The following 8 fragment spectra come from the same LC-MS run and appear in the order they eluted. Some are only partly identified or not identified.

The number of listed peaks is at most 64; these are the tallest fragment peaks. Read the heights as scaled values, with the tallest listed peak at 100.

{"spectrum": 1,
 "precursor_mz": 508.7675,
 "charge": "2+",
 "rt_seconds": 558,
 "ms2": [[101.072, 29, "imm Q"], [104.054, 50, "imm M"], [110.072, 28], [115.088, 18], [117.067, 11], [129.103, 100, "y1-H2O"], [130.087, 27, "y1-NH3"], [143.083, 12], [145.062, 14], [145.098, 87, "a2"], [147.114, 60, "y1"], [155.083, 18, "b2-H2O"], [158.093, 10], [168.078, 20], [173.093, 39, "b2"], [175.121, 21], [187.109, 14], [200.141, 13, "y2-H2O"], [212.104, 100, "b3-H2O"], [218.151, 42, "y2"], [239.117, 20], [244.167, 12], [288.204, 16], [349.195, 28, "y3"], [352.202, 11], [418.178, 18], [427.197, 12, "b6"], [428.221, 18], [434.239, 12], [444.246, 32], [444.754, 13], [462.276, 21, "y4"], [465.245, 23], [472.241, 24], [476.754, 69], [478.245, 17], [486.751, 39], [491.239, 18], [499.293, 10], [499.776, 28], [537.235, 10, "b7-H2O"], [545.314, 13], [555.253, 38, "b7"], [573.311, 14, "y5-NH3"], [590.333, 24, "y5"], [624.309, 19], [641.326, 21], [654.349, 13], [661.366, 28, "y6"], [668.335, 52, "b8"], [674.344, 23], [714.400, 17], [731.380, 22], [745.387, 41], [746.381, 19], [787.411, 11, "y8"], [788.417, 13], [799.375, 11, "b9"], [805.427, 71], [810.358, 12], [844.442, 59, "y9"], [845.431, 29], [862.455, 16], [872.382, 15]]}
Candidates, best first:
1. TAGGS(-h2o)AQLMAK (0.45)
2. T(-h2o)AGGSAQLMAK (0.30)

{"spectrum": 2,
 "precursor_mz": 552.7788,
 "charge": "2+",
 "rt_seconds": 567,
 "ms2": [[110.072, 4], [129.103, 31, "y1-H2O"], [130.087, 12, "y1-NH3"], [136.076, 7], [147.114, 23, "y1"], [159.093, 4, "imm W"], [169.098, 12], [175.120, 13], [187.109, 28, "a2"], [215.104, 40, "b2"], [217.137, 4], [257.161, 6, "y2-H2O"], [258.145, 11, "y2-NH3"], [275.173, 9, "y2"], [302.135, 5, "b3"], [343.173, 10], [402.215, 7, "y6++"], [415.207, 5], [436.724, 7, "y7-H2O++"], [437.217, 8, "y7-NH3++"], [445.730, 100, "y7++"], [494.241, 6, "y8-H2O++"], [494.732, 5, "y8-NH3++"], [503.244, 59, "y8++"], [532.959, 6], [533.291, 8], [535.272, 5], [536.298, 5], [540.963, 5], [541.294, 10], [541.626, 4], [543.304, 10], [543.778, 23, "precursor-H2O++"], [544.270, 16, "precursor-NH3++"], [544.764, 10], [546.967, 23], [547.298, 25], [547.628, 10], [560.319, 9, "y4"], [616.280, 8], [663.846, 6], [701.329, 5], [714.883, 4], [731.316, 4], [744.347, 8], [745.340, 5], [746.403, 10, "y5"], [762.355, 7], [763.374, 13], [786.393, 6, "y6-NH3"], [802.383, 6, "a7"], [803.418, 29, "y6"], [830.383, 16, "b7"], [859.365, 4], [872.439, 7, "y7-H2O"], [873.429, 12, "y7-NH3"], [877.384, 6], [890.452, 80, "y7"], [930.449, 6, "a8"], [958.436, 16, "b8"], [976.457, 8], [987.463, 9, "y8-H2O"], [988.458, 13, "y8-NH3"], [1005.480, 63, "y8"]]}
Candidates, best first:
1. VDSGWREQK (0.99)

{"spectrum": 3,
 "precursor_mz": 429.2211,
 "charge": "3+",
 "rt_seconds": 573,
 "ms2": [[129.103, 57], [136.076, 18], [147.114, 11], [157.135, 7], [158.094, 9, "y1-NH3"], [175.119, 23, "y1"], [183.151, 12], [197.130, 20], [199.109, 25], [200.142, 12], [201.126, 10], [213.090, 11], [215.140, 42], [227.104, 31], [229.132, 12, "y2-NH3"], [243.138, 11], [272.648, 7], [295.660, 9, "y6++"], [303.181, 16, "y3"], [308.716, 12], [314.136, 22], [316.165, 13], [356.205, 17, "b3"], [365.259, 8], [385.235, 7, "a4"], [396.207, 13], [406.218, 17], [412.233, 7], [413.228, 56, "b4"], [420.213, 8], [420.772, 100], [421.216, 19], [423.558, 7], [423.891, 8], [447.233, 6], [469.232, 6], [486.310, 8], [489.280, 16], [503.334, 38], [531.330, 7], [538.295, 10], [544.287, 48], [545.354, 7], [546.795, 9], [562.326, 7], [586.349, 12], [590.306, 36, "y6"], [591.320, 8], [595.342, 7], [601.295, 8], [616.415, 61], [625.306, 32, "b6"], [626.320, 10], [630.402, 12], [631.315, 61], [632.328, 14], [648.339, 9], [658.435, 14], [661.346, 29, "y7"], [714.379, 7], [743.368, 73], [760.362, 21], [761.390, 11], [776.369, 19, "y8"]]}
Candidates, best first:
1. RAQGPDAGT(-h2o)FGAR (0.85)

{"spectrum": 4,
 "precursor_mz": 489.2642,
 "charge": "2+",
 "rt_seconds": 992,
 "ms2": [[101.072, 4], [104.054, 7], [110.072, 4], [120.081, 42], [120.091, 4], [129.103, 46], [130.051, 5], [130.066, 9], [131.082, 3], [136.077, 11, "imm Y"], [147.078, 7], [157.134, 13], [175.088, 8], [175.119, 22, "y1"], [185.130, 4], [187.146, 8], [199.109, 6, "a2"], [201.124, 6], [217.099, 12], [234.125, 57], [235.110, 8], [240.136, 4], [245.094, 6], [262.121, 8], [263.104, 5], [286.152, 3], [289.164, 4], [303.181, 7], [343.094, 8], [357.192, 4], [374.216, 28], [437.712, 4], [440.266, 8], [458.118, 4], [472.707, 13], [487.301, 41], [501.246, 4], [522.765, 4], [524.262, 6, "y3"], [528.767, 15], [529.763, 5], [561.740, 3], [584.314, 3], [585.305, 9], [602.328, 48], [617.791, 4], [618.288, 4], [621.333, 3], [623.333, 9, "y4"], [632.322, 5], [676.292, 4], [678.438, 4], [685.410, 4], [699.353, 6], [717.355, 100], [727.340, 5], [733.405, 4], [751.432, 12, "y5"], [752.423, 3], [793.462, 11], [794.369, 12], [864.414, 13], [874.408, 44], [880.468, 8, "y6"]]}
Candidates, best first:
1. PEKVYWR (0.80)

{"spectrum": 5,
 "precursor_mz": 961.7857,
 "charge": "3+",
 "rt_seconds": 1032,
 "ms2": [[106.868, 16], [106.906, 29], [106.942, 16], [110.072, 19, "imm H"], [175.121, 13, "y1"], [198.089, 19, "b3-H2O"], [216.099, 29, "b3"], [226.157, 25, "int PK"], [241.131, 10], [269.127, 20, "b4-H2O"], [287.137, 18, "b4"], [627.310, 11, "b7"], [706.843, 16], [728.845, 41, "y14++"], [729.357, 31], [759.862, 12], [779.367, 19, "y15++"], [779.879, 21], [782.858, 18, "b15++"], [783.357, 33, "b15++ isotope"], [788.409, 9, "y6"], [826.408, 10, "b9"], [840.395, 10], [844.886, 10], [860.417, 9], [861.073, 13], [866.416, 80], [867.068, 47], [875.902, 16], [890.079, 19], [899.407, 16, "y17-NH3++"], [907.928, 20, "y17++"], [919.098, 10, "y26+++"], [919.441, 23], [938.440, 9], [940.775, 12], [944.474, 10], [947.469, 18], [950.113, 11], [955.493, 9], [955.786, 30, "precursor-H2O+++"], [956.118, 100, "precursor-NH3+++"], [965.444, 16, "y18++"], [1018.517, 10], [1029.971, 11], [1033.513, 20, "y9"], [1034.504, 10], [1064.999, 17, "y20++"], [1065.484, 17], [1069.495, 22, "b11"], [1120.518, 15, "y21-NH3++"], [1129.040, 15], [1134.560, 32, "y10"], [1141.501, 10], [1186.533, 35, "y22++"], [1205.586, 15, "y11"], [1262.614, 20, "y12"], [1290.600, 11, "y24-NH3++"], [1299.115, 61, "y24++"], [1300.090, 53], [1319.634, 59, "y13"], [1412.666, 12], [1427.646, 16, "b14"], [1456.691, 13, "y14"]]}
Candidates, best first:
1. AGSAPKDQAQDQETHGGATSSAAEH(ox)FLR (0.70)

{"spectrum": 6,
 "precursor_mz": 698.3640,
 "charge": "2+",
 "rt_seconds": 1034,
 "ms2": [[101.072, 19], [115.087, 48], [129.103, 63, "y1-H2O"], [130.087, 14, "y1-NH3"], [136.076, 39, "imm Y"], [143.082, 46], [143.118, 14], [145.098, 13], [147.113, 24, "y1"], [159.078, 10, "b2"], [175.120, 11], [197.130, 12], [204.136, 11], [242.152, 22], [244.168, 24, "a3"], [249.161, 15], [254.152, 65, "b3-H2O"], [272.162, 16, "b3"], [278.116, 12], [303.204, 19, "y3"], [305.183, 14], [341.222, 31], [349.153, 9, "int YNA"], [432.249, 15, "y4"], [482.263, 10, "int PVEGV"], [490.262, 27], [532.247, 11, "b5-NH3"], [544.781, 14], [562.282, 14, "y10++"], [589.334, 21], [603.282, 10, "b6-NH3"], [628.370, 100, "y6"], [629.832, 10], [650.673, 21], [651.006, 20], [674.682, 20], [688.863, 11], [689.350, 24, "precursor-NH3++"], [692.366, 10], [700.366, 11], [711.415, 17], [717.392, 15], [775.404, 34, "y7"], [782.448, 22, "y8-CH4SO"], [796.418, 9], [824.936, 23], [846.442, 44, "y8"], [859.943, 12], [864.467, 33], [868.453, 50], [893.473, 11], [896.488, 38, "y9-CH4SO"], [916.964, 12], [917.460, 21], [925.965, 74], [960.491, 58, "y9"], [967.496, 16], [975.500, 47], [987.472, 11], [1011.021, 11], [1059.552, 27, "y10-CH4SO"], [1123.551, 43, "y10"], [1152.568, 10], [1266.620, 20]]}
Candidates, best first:
1. ASIYNAM(ox)PVEGVK with an M+1 precursor (0.90)

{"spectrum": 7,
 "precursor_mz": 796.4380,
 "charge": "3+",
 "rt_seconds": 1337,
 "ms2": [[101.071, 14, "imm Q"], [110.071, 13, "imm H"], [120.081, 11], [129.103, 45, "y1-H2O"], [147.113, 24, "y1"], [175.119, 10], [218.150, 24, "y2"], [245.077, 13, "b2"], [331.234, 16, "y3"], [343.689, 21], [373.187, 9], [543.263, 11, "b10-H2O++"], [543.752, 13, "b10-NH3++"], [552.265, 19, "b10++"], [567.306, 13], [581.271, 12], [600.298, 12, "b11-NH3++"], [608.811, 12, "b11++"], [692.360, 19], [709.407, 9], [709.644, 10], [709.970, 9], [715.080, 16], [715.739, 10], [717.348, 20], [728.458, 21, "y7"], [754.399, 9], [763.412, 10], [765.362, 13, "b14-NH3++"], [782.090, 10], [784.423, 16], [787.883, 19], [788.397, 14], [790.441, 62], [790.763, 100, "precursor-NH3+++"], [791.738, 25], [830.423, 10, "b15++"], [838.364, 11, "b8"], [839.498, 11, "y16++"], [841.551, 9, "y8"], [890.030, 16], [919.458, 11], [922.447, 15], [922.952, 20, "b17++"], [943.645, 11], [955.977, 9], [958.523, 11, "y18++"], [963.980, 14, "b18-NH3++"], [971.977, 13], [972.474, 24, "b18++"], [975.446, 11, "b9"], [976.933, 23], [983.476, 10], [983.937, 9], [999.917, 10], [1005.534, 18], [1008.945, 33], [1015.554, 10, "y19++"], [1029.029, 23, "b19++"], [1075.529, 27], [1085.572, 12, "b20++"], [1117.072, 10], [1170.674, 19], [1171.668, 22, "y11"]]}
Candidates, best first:
1. EDLNHTGAHKINN(deam)TLGQVLLAK (0.45)
2. EDLNHTGAHKIN(deam)NTLGQVLLAK (0.40)

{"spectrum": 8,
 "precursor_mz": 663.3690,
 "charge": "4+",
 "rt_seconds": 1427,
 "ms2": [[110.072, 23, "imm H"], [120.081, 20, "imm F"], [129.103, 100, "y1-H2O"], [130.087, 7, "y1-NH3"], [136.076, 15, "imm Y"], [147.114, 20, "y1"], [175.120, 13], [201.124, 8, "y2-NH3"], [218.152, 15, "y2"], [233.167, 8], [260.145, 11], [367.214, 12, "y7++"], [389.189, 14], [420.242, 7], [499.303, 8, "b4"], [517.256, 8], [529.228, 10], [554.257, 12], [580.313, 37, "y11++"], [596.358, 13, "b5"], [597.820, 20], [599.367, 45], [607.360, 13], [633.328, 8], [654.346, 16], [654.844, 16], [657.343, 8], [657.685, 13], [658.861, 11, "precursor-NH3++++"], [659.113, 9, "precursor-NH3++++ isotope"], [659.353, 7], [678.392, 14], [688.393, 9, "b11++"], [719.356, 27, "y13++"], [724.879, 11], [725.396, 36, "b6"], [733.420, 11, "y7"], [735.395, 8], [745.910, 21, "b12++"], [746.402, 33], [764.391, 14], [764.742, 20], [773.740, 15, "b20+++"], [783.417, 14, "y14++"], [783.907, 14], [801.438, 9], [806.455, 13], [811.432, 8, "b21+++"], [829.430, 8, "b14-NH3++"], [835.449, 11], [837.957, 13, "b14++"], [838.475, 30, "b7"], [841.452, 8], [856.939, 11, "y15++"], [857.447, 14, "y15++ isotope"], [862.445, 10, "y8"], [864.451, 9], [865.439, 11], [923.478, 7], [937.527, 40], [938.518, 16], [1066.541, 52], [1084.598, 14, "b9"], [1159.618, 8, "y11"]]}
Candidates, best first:
1. LRQTPEIVFKYDPSIEHGAHIAK with an M+1 precursor (0.90)

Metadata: Source species: Acididesulfobacillus acetoxydans. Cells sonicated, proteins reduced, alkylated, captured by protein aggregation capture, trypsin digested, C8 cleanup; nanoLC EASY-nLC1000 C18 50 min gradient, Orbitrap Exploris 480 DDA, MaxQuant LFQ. For digestion, trypsin was used. The instrument was Orbitrap Exploris 480, and the fragmentation method was HCD.